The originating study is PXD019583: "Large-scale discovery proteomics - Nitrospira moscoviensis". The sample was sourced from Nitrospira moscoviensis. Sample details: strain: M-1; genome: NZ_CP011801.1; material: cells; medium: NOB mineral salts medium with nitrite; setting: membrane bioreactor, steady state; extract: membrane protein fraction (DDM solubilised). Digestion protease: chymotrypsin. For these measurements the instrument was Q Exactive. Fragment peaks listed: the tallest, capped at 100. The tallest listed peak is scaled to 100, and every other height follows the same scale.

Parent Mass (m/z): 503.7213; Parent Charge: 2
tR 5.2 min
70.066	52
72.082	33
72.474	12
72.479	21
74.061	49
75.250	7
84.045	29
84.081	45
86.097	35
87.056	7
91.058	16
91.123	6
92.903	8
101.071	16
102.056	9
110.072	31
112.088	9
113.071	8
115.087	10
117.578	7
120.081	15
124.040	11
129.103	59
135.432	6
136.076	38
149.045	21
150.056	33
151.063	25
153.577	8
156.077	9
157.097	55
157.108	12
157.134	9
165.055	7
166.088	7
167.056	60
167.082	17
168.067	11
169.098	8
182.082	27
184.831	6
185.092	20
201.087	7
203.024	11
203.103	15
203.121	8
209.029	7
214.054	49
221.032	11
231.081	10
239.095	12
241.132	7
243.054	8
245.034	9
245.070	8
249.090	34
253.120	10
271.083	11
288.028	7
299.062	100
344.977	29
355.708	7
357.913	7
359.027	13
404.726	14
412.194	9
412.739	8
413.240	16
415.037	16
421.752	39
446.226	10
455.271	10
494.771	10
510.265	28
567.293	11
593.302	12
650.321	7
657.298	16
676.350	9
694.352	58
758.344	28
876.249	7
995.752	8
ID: TM[Oxidation]TM[Oxidation]TRAY (0.99)
Modified residues: oxidation on M2 and oxidation on M4
Chemical formula: C40H67N11O15S2
Intensity explained: 22%
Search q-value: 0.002
Precursor neutral mass: 1005.428 Da
Order taken from the database: T1-M2, T5-R6
Fragment annotation:
74.061	a1
112.088	imm. R-NH3
136.076	imm. Y
182.082	y1
185.092	b2-CH4SO
231.081	b2-H2O
249.090	b2
253.120	y2
510.265	y4
593.302	y5-CH4SO
657.298	y5
694.352	y6-CH4SO
758.344	y6